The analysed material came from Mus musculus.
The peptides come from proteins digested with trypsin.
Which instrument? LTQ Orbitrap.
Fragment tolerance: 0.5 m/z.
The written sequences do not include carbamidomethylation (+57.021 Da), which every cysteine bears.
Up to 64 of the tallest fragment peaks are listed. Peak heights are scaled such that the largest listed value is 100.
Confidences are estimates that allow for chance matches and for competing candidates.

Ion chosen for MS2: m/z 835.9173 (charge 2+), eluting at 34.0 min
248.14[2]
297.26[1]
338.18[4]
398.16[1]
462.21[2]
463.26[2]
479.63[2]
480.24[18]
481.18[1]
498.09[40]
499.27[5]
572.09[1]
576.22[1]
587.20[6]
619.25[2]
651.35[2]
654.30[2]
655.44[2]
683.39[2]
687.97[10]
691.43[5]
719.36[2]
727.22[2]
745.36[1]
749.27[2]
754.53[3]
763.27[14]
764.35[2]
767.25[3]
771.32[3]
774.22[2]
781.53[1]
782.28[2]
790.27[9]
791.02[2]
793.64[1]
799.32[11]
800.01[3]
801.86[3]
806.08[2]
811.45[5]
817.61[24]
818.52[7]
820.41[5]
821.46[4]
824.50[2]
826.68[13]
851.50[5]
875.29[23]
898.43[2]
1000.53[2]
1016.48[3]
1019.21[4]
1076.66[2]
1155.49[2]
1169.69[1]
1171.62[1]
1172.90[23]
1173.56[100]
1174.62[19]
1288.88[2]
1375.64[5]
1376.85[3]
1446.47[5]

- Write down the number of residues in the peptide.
  The peptide has 17 residues.

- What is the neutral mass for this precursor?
  The value is 1669.820 Da, the product of (m/z − 1.00728) and 2.

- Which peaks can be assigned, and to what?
  754.53 [y7]; 851.50 [y8]; 1173.56 [y12]; 587.20 [y12^2]; 1446.47 [y15]; 767.25 [y16^2]; 498.09 [b5]; 749.27 [b8]; 820.41 [b9]; 1016.48 [b11]; 338.18 [y3-NH3]; 480.24 [b5-H2O]; 826.68 [p-H2O^2]; 481.18 [b5-H2O 13C]; 499.27 [b5 13C]; 1174.62 [y12 13C]

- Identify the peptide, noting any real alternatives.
  HSASDPGPAPVVNSSSR[+6.0201]
Assignment confidence: 99%
Other candidates: none

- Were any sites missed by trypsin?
  Missed sites: 0.